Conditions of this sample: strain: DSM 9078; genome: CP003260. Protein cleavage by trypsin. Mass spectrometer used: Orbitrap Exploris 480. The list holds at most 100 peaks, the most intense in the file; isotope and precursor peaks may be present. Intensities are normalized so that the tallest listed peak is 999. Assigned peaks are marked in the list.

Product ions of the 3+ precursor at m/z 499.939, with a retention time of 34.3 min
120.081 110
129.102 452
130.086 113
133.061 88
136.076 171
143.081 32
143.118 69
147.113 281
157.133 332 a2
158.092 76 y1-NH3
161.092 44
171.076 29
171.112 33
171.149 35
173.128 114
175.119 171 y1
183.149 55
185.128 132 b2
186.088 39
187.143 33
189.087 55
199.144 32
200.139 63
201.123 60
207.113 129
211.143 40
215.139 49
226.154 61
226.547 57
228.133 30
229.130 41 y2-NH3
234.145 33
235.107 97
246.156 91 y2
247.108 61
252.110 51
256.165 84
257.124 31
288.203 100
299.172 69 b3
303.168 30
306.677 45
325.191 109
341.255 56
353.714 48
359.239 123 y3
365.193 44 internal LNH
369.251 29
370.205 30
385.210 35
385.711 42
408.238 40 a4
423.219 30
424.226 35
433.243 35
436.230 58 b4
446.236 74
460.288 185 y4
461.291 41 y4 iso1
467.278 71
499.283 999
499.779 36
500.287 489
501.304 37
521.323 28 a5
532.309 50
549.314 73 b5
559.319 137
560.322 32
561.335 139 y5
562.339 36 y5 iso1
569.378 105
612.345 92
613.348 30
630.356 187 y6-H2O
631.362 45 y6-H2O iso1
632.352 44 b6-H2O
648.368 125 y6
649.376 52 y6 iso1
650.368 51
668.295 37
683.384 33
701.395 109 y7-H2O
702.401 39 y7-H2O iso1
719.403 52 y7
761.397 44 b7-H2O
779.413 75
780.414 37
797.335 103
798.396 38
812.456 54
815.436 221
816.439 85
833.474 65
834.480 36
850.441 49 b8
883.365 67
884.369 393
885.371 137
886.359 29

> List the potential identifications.
  ALNHITEASTTLAR, probability 99%